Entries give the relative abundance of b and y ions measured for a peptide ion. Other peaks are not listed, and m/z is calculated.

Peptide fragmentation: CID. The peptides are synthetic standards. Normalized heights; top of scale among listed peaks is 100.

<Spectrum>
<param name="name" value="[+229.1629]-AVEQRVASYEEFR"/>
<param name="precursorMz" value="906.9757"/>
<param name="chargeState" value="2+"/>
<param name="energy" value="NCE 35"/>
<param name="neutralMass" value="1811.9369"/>
<mz_values>301.21 322.19 400.28 451.23 529.32 642.82 681.86 743.34 746.39 756.88 813.48 819.92 830.37 983.58 1000.47 1284.63 1362.72 1491.76 1638.83</mz_values>
<intensity_values>9 55 9 18 36 45 18 9 27 9 18 36 45 18 18 27 36 100 27</intensity_values>
<ann>"b1" "y2" "b2" "y3" "b3" "y10++" "b10++" "y5" "b11++" "y12++" "b5" "b12++" "y6" "b7" "y8" "y10" "b10" "b11" "b12"</ann>
</Spectrum>

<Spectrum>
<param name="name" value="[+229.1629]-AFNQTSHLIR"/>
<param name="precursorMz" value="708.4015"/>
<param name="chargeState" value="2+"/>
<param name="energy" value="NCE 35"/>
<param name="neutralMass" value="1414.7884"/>
<mz_values>288.20 301.21 363.72 401.29 448.28 484.77 508.26 538.35 558.30 562.32 564.80 621.35 625.38 690.38 726.43 791.42 854.48 878.46 968.53 1015.52 1115.60 1128.60 1241.68</mz_values>
<intensity_values>25 31 2 9 16 3 100 14 2 25 86 53 19 45 17 20 20 30 38 22 45 30 39</intensity_values>
<ann>"y2" "b1" "y6++" "y3" "b2" "y8++" "b7++" "y4" "y9++" "b3" "b8++" "b9++" "y5" "b4" "y6" "b5" "y7" "b6" "y8" "b7" "y9" "b8" "b9"</ann>
</Spectrum>

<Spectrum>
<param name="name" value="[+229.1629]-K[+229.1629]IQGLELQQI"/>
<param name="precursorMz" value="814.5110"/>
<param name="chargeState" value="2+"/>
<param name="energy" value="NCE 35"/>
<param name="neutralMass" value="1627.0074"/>
<mz_values>260.16 499.84 564.36 587.43 620.91 630.35 684.93 700.51 748.96 800.45 828.57 885.59 928.51 998.68 1041.59 1127.72 1240.80 1368.86</mz_values>
<intensity_values>1 7 43 9 31 1 76 8 100 2 9 4 2 13 2 19 20 15</intensity_values>
<ann>"y2" "b5++" "b6++" "b1" "b7++" "y5" "b8++" "b2" "b9++" "y7" "b3" "b4" "y8" "b5" "y9" "b6" "b7" "b8"</ann>
</Spectrum>

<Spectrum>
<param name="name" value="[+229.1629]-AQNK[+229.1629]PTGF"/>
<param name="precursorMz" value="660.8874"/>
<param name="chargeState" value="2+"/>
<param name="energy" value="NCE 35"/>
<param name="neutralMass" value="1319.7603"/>
<mz_values>301.21 324.16 421.21 429.27 446.76 450.79 499.31 543.31 549.84 578.35 778.47 892.51 900.57 1020.57</mz_values>
<intensity_values>20 2 18 19 3 100 8 23 59 36 22 25 39 23</intensity_values>
<ann>"b1" "y3" "y4" "b2" "y6++" "b4++" "b5++" "b3" "b6++" "b7++" "y5" "y6" "b4" "y7"</ann>
</Spectrum>

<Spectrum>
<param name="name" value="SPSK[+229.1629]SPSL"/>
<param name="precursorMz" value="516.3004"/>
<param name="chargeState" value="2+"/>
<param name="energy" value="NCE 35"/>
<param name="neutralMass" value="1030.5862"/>
<mz_values>185.09 219.13 272.12 315.19 316.19 358.71 380.74 403.22 407.24 424.26 450.75 472.78 629.38 716.41 760.48 847.51 900.50</mz_values>
<intensity_values>12 8 7 3 67 7 2 35 17 9 60 35 40 100 13 13 1</intensity_values>
<ann>"b2" "y2" "b3" "b4++" "y3" "b5++" "y5++" "y4" "b6++" "y6++" "b7++" "y7++" "b4" "b5" "y5" "y6" "b7"</ann>
</Spectrum>

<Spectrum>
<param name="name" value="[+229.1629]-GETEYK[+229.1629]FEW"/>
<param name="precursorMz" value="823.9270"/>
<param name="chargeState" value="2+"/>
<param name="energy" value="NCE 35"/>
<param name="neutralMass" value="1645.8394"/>
<mz_values>287.19 416.23 517.28 583.83 646.32 657.36 721.88 809.39 838.47 1001.53 1130.57 1166.65 1231.62 1313.71 1360.66</mz_values>
<intensity_values>3 13 5 36 21 40 100 9 9 20 5 2 13 1 2</intensity_values>
<ann>"b1" "b2" "b3" "b6++" "b4" "b7++" "b8++" "b5" "y4" "y5" "y6" "b6" "y7" "b7" "y8"</ann>
</Spectrum>

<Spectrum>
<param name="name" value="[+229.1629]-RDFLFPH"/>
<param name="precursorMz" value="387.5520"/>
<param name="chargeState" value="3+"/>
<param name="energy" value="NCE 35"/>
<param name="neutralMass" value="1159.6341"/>
<mz_values>156.08 193.64 251.15 253.13 257.14 324.69 330.68 381.23 400.20 454.76 501.30 503.29 513.28 660.35 761.45 908.52</mz_values>
<intensity_values>26 4 28 7 1 5 1 18 3 100 1 87 7 4 2 5</intensity_values>
<ann>"y1" "b1++" "b2++" "y2" "y4++" "b3++" "y5++" "b4++" "y3" "b5++" "b2" "b6++" "y4" "y5" "b4" "b5"</ann>
</Spectrum>